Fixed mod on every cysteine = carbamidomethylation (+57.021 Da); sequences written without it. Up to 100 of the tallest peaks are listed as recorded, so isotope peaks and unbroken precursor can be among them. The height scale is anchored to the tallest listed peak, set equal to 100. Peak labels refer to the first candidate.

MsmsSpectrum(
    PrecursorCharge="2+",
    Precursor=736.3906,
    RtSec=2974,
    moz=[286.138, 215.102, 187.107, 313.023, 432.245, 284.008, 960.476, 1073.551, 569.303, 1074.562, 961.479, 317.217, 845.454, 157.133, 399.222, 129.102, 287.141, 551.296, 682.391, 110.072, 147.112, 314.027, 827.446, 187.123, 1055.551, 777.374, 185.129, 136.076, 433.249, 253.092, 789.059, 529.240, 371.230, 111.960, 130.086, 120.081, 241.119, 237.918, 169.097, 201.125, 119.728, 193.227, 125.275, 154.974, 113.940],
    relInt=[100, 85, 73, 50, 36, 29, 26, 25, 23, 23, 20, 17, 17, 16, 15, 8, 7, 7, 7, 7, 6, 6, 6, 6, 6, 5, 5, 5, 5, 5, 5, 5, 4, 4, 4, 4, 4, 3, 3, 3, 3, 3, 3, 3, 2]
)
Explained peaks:
147.112: y1 +K
317.217: y3 +GL
432.245: y4 +N(+0.98)
569.303: y5 +H
682.391: y6 +I
845.454: y7 +Y
960.476: y8 +D
1073.551: y9 +L
215.102: b2 +DV
286.138: b3 +A
399.222: b4 +I
129.102: y1-H2O
130.086: y1-NH3
1055.551: y9-H2O
187.107: a2
371.230: a4
157.133: int AI-CO
185.129: int AI
253.092: int HN(+0.98)
529.240: int DYIH
110.072: imm(H)
136.076: imm(Y)
287.141: b3 isotope
433.249: y4 isotope
961.479: y8 isotope
1074.562: y9 isotope
Candidate: DVAILDYIHN(+0.98)GLK
How sure: 99%
Formula: C67H106N16O21
Theoretical neutral mass: 1470.7718 Da
Precursor error: -3.5 ppm
Source protein: Ubiquitin carboxyl-terminal hydrolase 38 (USP38, Q8NB14)
Position in protein: 100-112
Taxon: Homo sapiens
Order taken from the database: D1-V2, G11-L12

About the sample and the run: Species: Homo sapiens. Digestion was done with trypsin. Fragmented by HCD.